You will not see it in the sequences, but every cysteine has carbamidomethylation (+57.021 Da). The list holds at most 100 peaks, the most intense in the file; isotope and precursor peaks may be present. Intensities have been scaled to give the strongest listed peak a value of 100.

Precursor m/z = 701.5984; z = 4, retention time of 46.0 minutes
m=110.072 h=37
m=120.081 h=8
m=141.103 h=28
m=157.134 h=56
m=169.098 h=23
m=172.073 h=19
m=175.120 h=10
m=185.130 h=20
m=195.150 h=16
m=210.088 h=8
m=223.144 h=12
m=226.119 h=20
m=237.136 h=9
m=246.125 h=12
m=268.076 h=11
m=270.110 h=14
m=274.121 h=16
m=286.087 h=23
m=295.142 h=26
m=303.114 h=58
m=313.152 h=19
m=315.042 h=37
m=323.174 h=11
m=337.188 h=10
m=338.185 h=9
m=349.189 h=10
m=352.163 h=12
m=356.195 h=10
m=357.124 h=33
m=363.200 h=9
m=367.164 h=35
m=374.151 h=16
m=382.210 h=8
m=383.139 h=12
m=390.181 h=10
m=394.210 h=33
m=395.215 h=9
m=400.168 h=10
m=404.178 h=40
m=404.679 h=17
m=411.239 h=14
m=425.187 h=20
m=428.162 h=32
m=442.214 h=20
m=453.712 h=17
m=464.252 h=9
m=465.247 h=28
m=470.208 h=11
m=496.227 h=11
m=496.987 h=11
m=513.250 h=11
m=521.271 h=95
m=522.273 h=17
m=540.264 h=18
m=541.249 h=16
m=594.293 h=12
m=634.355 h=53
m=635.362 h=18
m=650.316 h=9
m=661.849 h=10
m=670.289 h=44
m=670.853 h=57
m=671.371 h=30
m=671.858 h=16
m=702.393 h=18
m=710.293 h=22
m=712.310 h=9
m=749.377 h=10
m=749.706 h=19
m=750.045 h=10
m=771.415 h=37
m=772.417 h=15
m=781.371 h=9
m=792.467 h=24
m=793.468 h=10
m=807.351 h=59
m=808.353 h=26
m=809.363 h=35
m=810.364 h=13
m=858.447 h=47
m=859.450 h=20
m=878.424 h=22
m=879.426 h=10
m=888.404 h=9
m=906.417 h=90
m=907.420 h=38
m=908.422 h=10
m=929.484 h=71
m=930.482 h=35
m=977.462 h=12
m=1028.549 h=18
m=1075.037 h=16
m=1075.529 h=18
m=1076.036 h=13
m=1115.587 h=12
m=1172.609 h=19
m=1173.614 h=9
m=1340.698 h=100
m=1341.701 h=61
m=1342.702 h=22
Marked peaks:
175.120  y1
363.200  y3
464.252  y4
521.271  y5
634.355  y6
771.415  y7
858.447  y8
929.484  y9
465.247  y9(2+)
1028.549  y10
1115.587  y11
1172.609  y12
1340.698  y14
670.853  y14(2+)
1075.037  y22(2+)
749.377  y23(3+)
185.130  b2
356.195  b4
661.849  y14-H2O(2+)
338.185  b4-H2O
470.208  b5-NH3
540.264  b6-H2O
541.249  b6-NH3
906.417  b10-H2O
157.134  a2
141.103  int AP-CO
169.098  int AP
172.073  int NG
226.119  int PAG
237.136  int HV
270.110  int PGD
303.114  int NGM
313.152  int PAGS
323.174  int APPG
367.164  int PPGD
374.151  int NGMA
110.072  H immonium
522.273  y5 iso1
635.362  y6 iso1
749.706  y23(3+) iso1
750.045  y23(3+) iso2
772.417  y7 iso1
859.450  y8 iso1
907.420  b10-H2O iso1
908.422  b10-H2O iso2
930.482  y9 iso1
1173.614  y12 iso1
1341.701  y14 iso1
1342.702  y14 iso2
Match: ALNGMAPPGDTAMHVPAGSVASHLGTTSR
Confidence in the match: 0.99
Alternative assignments: none found
PTMs: none | Chemical formula: C117H191N37O39S2 | Share of listed intensity explained: 60% | Protein: Tumor necrosis factor ligand superfamily member 8 (TNFSF8, P32971) | Residues: 8-36 | Organism: Homo sapiens | Observed mass: 2802.364 Da | Residues the ladder does not order: A1-L2, N3-G4, M5-A6, P8-V15, P16-A17, T27-S28

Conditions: The origin of the sample is Homo sapiens. The spectra were recorded with HCD fragmentation.